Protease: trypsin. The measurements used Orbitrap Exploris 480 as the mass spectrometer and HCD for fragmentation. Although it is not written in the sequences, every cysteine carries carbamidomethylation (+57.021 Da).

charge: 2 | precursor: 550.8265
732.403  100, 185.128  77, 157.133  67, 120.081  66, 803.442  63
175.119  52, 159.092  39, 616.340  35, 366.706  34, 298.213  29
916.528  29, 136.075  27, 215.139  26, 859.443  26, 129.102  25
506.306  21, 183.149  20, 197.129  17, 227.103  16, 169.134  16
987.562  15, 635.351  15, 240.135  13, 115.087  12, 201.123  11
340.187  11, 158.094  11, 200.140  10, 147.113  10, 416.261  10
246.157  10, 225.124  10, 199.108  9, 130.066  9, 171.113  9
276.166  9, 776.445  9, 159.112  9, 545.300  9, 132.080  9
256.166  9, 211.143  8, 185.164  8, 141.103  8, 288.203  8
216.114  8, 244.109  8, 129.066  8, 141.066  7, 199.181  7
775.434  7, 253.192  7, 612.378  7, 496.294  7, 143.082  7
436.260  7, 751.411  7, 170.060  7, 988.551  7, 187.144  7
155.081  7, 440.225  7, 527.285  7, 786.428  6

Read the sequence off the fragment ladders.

Precursor m/z 550.8265 at 2+ works out to 1099.638 Da neutral mass.

Take water plus a proton (19.018) as the start and read the y series from the C-terminus:
y1 175.119: +156.101 = R
y2 246.157: +71.038 = A
y4 506.306: +260.149 = possibly F + L/I
y5 635.351: +129.045 = E
y6 732.403: +97.052 = P
y7 803.442: +71.039 = A
y8 916.528: +113.086 = L/I
y9 987.562: +71.034 = A
Difference between MH+ and the last y ion: 113.08 = L/I

For the b series, read from the N-terminus and start from a proton (1.007):
b2 185.128: +184.121 = possibly A + L/I
b3 298.213: +113.085 = L/I

Together the steps give LALAPE(260.149 Da)AR, with each open stretch written as its mass. Read L as L or I.

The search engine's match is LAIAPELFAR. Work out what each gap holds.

260.149 = LF (calculated 260.152)
Calculated mass 1099.639 Da; observed 1099.638 Da.

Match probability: 99%
What each peak is:
- 120.081: Imm-F
- 157.133: a2
- 158.094: y1-NH3
- 175.119: y1
- 185.128: b2
- 199.108: int PE-CO
- 227.103: int PE
- 246.157: y2
- 256.166: int AIA
- 298.213: b3
- 340.187: int PEL
- 366.706: y6²⁺
- 506.306: y4
- 635.351: y5
- 732.403: y6
- 803.442: y7
- 916.528: y8
- 987.562: y9